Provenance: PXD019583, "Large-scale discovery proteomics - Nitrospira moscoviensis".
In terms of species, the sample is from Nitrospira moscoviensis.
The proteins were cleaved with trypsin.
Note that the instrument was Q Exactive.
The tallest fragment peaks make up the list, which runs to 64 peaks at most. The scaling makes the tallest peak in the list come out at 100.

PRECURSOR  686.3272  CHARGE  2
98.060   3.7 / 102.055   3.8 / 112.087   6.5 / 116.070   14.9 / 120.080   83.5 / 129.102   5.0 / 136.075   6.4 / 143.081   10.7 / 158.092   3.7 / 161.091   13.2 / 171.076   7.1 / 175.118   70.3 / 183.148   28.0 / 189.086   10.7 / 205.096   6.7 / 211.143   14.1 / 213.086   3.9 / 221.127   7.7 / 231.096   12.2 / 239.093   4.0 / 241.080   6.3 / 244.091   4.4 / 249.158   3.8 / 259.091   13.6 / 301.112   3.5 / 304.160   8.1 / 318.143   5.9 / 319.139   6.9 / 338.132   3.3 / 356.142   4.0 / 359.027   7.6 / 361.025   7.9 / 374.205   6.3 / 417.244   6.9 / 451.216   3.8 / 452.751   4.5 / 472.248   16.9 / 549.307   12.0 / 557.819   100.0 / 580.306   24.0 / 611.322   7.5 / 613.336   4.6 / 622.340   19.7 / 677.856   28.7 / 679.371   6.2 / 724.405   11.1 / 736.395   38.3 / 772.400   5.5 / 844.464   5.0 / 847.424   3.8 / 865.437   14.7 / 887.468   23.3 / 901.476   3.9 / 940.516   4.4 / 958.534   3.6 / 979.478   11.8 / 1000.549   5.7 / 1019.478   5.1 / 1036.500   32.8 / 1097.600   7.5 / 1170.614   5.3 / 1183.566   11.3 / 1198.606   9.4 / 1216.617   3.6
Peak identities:
175.118 y1
304.160 y2
417.244 y3
580.306 y4
679.371 y5
736.395 y6
865.437 y7
979.478 y8
1036.500 y9
1183.566 y10
189.086 b2
158.092 y1-NH3
847.424 y7-H2O
1019.478 y9-NH3
171.076 b2-H2O
318.143 b3-H2O
161.091 a2
205.096 internal-FG
244.091 internal-NE
301.112 internal-GNE
319.139 internal-FGN
102.055 imm. E
112.087 imm. R-NH3
120.080 imm. F
136.075 imm. Y
Peptide matches: {"STFGNEGVYLER": "confident, 99%"}
Modified residues: none
Elemental formula: C60H90N16O21
Precursor mass error: -5.0 ppm
Intensity explained: 47%
Bond coverage: 10 of 11
Stretches of unproven order: S1-T2